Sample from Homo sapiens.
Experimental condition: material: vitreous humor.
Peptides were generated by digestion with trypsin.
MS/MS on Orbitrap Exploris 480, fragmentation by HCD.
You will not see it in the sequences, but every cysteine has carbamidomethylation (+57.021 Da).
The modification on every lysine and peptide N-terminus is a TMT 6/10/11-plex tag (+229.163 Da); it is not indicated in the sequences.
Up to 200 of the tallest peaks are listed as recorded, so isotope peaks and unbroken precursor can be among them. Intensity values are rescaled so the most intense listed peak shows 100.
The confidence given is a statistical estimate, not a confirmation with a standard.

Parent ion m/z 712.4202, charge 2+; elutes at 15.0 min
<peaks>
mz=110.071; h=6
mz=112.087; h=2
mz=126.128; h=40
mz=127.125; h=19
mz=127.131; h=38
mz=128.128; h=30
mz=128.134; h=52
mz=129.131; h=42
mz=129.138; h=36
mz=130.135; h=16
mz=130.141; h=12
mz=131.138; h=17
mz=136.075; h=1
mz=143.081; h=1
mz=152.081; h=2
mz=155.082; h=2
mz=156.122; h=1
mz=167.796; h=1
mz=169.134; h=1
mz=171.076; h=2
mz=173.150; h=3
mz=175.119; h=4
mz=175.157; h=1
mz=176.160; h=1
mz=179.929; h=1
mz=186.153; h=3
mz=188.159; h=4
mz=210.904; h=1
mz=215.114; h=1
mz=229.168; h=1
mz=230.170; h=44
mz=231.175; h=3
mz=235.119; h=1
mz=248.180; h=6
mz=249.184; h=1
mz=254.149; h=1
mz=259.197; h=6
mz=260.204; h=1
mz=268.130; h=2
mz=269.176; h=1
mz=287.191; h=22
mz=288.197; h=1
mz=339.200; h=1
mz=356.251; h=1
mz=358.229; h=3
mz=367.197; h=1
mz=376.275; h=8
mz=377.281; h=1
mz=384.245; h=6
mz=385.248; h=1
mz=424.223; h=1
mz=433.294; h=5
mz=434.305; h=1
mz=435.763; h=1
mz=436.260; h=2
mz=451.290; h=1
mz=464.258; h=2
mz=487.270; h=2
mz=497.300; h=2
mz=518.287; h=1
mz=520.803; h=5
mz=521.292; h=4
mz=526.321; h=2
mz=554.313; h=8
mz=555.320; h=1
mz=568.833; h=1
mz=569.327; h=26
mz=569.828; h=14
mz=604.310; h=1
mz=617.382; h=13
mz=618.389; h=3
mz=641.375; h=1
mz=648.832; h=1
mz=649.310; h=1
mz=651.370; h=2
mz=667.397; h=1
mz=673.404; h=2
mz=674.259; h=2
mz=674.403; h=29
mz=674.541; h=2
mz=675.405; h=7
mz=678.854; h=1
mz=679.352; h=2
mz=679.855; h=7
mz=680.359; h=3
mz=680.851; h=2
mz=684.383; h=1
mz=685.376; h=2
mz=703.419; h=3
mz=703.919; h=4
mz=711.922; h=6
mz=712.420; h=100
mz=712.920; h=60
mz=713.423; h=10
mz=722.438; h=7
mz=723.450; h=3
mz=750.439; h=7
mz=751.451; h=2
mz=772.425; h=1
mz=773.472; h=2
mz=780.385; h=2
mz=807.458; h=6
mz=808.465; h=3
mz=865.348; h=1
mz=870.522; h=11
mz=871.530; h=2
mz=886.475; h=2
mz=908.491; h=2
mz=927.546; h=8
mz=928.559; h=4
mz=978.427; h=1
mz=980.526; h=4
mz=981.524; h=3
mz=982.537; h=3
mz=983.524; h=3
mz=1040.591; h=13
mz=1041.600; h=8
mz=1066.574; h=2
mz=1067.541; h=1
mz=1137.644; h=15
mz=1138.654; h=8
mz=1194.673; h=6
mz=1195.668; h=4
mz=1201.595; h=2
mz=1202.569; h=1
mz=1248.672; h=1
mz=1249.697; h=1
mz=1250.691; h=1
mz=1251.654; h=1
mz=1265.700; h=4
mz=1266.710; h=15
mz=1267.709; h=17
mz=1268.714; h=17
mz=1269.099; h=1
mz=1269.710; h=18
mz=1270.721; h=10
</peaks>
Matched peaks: reporter (126.128) | reporter (127.125) | reporter (127.131) | reporter (128.128) | reporter (128.134) | reporter (129.131) | reporter (129.138) | reporter (130.135) | reporter (130.141) | reporter (131.138) | int. P(+15.99)G-CO (143.081) | int. GP (155.082) | int. P(+15.99)G (171.076) | intact tag (230.170) | intact tag isotope (231.175) | int. GPV (254.149) | a(1) (259.197) | int. PP(+15.99)G (268.130) | b(1) (287.191) | b(1) isotope (288.197) | a(2) (356.251) | int. P(+15.99)GPV (367.197) | y(1) (376.275) | y(1) isotope (377.281) | b(2) (384.245) | b(2) isotope (385.248) | y(2) (433.294) | y(7)^2+ (435.763) | y(9)^2+ (520.803) | a(4) (526.321) | b(4) (554.313) | b(4) isotope (555.320) | y(10)^2+ (569.327) | y(10)^2+ isotope (569.828) | y(4) (617.382) | y(4) isotope (618.389) | b(5) (651.370) | y(5) (674.403) | y(5) isotope (675.405) | prec-H2O^2+ (703.419) | prec-H2O^2+ isotope (703.919) | prec^2+ (712.420) | prec^2+ isotope (712.920) | prec^2+ 2nd isotope (713.423) | a(6) (722.438) | b(6) (750.439) | y(6) (773.472) | b(7) (807.458) | b(7) isotope (808.465) | y(7) (870.522) | y(7) isotope (871.530) | y(8) (927.546) | y(9) (1040.591) | y(9) isotope (1041.600) | y(10) (1137.644) | y(10) isotope (1138.654)
Peptide: GPP(+15.99)GPVGPSGK
Assignment confidence: high
PTMs: oxidation on P3; Chemical formula: C58[13C]8H108N14[15N]2O18; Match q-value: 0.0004; Stretches of unproven order: P8-S9